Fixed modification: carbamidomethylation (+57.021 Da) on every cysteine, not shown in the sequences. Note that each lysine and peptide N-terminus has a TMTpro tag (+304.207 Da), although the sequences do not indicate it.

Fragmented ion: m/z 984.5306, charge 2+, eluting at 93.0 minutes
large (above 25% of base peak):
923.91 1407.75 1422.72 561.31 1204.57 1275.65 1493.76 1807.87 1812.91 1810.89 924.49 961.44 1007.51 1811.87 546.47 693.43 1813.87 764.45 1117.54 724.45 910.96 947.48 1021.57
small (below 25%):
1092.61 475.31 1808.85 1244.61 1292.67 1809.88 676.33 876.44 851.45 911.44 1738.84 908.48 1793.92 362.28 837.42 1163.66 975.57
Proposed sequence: GLAFASGLAAEDCLLR 0.99
Elemental formula: C80[13C]7H143N21[15N]2O26S
Theoretical neutral mass: 1967.0471 Da
Precursor mass error: -0.2 ppm
Explained intensity: 54%
Cleavages seen: 13 of 15
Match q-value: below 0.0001
Neutral mass: 1967.047 Da
Labelled peaks: 362.28 -> b(1), 475.31 -> b(2), 546.47 -> b(3), 561.31 -> y(4), 676.33 -> y(5), 693.43 -> b(4), 764.45 -> b(5), 851.45 -> b(6), 876.44 -> y(7), 908.48 -> b(7), 947.48 -> y(8), 975.57 -> parent-18^2, 1021.57 -> b(8), 1092.61 -> b(9), 1117.54 -> y(10), 1163.66 -> b(10), 1204.57 -> y(11), 1275.65 -> y(12), 1292.67 -> b(11), 1407.75 -> b(12), 1422.72 -> y(13), 1493.76 -> y(14), 1793.92 -> b(15)

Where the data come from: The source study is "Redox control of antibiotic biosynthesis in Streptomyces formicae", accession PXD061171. In terms of species, the sample is from Streptomyces formicae. Sample conditions: material: whole-cell biomass; medium: SFM agar; time: 5 days growth. enzyme=trypsin. Fragmentation: CID; instrument: Orbitrap Eclipse. Fragment masses are of low resolution, good to about 0.5 m/z.